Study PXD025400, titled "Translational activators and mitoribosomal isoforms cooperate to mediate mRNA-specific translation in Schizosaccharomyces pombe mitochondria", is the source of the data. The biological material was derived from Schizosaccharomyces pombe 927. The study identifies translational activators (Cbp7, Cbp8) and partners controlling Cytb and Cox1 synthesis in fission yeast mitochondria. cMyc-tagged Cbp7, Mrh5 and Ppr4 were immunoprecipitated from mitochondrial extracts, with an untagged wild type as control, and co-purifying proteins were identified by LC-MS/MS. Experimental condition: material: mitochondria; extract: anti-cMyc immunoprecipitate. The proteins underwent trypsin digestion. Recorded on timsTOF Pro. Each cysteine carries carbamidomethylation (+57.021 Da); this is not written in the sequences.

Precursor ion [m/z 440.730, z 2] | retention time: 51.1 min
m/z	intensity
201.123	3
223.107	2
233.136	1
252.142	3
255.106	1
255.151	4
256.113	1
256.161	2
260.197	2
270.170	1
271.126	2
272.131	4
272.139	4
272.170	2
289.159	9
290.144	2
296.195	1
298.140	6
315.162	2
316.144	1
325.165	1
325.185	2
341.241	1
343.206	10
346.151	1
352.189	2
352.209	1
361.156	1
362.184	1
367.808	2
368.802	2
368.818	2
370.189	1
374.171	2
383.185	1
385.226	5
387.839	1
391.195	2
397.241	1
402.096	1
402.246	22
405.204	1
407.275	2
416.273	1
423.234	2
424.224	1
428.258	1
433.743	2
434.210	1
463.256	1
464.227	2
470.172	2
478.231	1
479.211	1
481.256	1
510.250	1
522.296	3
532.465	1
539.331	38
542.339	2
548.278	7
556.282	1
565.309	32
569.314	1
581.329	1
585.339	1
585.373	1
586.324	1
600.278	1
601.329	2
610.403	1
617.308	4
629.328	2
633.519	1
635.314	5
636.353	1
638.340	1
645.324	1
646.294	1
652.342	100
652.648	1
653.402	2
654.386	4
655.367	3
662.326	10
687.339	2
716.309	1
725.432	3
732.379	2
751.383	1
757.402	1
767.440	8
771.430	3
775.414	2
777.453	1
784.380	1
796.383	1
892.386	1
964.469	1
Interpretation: DLSYLNR (98%)
Modifications: none
Molecular formula: C38H61N11O13
Explained intensity: 50%
Bond coverage: 4 of 6
Peak assignments: {"289.159": "y2", "402.246": "y3", "565.309": "y4", "652.342": "y5", "316.144": "b3", "479.211": "b4", "272.139": "y2-NH3", "385.226": "y3-NH3", "548.278": "y4-NH3", "635.314": "y5-NH3", "298.140": "b3-H2O", "201.123": "a2", "391.195": "internal-YLN", "478.231": "internal-SYLN"}